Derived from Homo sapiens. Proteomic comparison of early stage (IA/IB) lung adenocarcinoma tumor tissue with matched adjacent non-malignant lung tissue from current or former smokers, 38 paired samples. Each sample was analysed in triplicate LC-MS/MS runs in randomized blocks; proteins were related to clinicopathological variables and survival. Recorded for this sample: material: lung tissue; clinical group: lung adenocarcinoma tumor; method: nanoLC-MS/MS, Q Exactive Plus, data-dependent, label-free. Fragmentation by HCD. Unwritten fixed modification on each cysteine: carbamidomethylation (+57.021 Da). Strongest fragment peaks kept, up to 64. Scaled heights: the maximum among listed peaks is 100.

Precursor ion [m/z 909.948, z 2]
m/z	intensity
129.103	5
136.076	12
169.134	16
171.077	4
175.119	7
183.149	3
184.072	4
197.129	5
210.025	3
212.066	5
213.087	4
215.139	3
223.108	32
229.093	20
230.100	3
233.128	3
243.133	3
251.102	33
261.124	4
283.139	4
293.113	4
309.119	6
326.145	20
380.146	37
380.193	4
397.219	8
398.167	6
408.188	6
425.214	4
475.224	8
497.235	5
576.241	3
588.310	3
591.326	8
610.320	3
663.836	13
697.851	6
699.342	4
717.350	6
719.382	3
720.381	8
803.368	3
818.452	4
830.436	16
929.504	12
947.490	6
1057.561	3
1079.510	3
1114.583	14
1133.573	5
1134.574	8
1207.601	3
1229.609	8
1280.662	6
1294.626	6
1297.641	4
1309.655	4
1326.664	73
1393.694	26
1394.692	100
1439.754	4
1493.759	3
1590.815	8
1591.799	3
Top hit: NNPVPYWEVQ[Deamidated]PATFR (prob. 0.90)
Mods: deamidation on Q10; Share of listed intensity explained: 34%; Cleavages seen: 8 of 14; Protein match: Biglycan (BGN, P21810); Residues: 339-353; Taxon: Homo sapiens; Precursor neutral mass: 1817.881 Da; Stretches of unproven order: W7-V9, P11-F14
Ions assigned:
| m/z | ion |
|---|---|
| 136.076 | imm Y |
| 175.119 | y1 |
| 212.066 | b2-NH3 |
| 229.093 | b2 |
| 309.119 | b3-NH3 |
| 326.145 | b3 |
| 408.188 | b4-NH3 |
| 425.214 | b4 |
| 591.326 | y5 |
| 697.851 | y11++ |
| 720.381 | y6 |
| 1134.574 | y9 |
| 1297.641 | y10 |
| 1394.692 | y11 |
| 1493.759 | y12 |
| 1590.815 | y13 |